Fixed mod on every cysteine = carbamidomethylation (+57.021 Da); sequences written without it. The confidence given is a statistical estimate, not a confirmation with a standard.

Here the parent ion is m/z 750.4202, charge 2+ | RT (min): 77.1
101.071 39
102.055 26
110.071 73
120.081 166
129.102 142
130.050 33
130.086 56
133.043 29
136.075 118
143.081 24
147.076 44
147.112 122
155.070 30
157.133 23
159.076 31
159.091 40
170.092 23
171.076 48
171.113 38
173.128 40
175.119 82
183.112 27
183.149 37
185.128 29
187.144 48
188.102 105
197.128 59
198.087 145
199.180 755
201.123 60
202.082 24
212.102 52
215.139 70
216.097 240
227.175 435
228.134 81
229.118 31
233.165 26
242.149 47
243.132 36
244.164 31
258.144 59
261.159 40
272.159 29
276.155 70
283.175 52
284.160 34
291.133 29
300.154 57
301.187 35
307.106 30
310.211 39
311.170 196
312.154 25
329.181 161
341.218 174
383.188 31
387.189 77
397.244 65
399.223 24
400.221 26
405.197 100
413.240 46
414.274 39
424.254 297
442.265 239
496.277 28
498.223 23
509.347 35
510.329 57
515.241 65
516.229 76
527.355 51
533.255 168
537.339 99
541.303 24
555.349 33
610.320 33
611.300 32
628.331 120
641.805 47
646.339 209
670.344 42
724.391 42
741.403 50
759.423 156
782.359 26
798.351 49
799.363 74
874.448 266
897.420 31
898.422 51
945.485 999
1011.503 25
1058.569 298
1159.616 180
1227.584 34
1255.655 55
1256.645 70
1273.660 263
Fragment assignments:
101.071,imm(Q)
102.055,imm(E)
129.102,y1-H2O
130.086,y1-NH3
147.112,y1
157.133,int. IA-CO
185.128,int. IA
187.144,int. TI-CO
188.102,int. NT-CO
197.128,int. TI-H2O
198.087,int. NT-H2O
199.180,a2
201.123,int. DI-CO
215.139,int. TI
216.097,int. NT
227.175,b2
228.134,int. LN
229.118,int. DI
242.149,int. LQ
258.144,y2-H2O
276.155,y2
300.154,int. IAD
311.170,int. LNT-H2O
329.181,int. LNT
341.218,b3
387.189,y3-H2O
400.221,int. NTIA
405.197,y3
413.240,int. IADI
424.254,b4-H2O
442.265,b4
515.241,y4-H2O
516.229,y4-NH3
527.355,a5
533.255,y4
537.339,b5-H2O
555.349,b5
628.331,y5-H2O
646.339,y5
724.391,b7-NH3
759.423,y6
874.448,y7
945.485,y8
1058.569,y9
1159.616,y10
1255.655,y11-H2O
1273.660,y11
Peptide: LLNTIADILQEEK
Confidence: 99%
Modified residues: none
Molecular formula: C66H114N16O23
Calculated monoisotopic mass: 1498.8243 Da
Share of listed intensity explained: 76%
Bonds covered: 11 of 12

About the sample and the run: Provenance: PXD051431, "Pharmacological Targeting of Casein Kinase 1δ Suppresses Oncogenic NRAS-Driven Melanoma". The specimen is from Homo sapiens. Sample details: material: cells; treatment: bait: FLAG-S-USP46; extract: tandem affinity purification (anti-FLAG then S-protein). Enzyme used for proteolysis: trypsin. Instrument used: Q Exactive. Fragmentation used: HCD.